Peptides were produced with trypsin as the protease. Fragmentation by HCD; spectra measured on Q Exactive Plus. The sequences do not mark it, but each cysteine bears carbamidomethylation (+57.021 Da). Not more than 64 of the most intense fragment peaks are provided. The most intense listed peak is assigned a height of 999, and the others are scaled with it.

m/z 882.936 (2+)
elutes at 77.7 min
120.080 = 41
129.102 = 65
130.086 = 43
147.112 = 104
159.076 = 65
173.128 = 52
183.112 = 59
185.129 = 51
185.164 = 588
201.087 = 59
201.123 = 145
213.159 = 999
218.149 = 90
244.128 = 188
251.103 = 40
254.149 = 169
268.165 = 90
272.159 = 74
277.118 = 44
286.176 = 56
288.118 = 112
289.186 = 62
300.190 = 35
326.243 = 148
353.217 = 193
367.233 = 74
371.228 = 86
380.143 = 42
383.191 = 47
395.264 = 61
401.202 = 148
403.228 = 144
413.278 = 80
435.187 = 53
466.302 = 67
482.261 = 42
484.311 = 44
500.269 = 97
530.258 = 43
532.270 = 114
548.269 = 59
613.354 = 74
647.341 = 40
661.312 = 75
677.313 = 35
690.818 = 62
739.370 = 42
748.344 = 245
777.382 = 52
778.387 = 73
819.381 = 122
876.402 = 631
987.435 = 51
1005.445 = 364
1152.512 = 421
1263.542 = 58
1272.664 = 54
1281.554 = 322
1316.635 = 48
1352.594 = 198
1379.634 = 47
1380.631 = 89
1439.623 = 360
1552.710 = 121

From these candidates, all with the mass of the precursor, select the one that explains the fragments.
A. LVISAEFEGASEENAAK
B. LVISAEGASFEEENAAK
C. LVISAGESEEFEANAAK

The answer is LVISAEFEGASEENAAK, option A.

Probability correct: 0.99
Peak annotations: b2 (213.159), y9 (876.402), a2 (185.164), y11 (1152.512), y10 (1005.445), y14 (1439.623), y12 (1281.554), y7 (748.344), y13 (1352.594), int. ISAE (401.202), b3 (326.243), y2-NH3 (201.123), y4 (403.228), y8 (819.381), y15 (1552.710), y5 (532.270), int. SAE (288.118), y1 (147.112), y2 (218.149), int. VISA (371.228), b4 (413.278), y6 (661.312), y3-NH3 (272.159), b6 (613.354), b5-H2O (466.302), int. SA (159.076), y1-H2O (129.102), y3 (289.186), b4-H2O (395.264), int. AE (201.087), y12-H2O (1263.542), int. SAEF (435.187), y10-H2O (987.435), int. EF (277.118), b5 (484.311), y1-NH3 (130.086), immonium F (120.080), int. VIS (300.190)